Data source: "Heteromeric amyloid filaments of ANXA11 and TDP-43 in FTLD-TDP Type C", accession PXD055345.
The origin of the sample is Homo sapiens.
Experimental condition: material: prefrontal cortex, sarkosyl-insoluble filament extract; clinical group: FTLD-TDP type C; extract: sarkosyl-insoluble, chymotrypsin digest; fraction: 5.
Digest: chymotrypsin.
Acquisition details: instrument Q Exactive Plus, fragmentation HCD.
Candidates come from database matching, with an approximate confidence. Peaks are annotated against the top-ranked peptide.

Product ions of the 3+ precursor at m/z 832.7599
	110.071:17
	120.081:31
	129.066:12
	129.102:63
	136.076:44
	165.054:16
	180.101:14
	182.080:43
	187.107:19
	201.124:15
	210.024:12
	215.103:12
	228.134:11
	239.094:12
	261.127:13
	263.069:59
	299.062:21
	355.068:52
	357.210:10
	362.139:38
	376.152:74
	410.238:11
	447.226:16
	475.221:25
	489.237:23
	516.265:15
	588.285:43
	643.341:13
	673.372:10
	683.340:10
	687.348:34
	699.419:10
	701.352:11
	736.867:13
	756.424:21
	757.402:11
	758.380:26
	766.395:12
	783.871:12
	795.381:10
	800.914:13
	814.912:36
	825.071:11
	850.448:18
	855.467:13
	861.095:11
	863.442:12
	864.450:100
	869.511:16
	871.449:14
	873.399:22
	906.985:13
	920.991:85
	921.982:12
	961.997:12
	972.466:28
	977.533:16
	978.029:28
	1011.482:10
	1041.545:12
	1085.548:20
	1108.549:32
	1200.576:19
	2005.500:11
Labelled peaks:
mz,ion
864.450,b(17)^2
920.991,b(18)^2
376.152,int(IM(ox)D)
136.076,immonium Y
182.080,y(1)
588.285,b(5)
814.912,b(16)^2
687.348,b(6)
1108.549,b(21)^2
972.466,b(9)
978.029,b(19)^2+i
758.380,b(7)
475.221,int(IM(ox)DV)
489.237,int(IIM(ox)D)
873.399,b(8)
1085.548,b(10)
1200.576,b(11)
850.448,y(7)-H2O
977.533,b(19)^2
736.867,b(14)^2
357.210,int(LDK)
Possible peptides: {"KC(cam)EAVVADVLDKGSGVVIIM(ox)DVY": "almost certain, 99%"}
Modified residues: carbamidomethylation on C2 and oxidation on M20 | Theoretical neutral mass: 2495.2651 Da | Precursor mass error: -2.9 ppm | Matched intensity: 50% | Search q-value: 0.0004 | From protein: Peroxisomal multifunctional enzyme type 2 (HSD17B4, P51659) | Position in protein: 424-446 | Species: Homo sapiens | Residues the ladder does not order: K1-V5, K12-S14, G15-V16, M20-D21